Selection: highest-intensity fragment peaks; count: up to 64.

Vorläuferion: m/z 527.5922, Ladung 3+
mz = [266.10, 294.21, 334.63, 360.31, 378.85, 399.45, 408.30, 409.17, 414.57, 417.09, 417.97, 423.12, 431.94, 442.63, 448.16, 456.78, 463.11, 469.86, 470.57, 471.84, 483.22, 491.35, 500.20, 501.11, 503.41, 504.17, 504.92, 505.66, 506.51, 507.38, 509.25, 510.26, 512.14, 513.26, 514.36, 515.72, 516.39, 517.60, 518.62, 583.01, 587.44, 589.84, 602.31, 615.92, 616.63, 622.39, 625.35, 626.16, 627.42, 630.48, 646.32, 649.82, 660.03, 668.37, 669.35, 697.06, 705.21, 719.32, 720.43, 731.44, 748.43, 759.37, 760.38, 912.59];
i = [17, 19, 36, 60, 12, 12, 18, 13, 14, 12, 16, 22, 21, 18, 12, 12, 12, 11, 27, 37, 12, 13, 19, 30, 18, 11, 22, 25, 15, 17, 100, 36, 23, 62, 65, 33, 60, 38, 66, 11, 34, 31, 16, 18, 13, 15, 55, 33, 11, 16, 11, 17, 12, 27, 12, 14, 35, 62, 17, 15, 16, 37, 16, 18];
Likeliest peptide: K(carb)C(cam)AGC(cam)KNPITGFGK (likely); or (carb)-KC(cam)AGC(cam)KNPITGFGK (long shot)
Localization is not certain.
Ion assignments under the best match:
408.30 y4
509.25 y5
622.39 y6
719.32 y7
360.31 y7²⁺
589.84 y11²⁺
625.35 y12²⁺
705.21 y13²⁺
748.43 b6
431.94 b7²⁺
587.44 b10²⁺
615.92 b11²⁺
602.31 b5-H2O
510.26 y5 M+1
720.43 y7 M+1

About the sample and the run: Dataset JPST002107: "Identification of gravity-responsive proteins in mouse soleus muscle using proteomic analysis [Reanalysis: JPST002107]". The sample was sourced from Mus musculus. Proteolysis: trypsin. Acquisition: CID on LTQ Orbitrap Elite. Fragment tolerance: 0.5 m/z.